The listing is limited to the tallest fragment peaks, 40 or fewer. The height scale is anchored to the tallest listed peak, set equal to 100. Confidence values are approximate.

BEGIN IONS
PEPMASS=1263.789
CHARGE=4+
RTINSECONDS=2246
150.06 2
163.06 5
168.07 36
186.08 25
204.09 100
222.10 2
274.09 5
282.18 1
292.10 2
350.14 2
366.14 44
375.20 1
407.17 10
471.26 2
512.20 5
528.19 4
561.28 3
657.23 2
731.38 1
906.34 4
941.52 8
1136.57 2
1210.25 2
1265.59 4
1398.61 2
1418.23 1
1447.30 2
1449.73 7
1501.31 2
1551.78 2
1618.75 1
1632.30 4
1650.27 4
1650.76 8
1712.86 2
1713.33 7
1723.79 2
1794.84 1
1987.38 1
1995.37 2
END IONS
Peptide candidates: unassigned
Measured neutral mass: 5051.127 Da

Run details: Proteins digested either in solution (ISD) or by protein aggregation capture (PAC); optional plasma pretreatments coded SMSC and RPR; LC-MS/MS proteomics. The digestion used trypsin. The fragments were produced by HCD.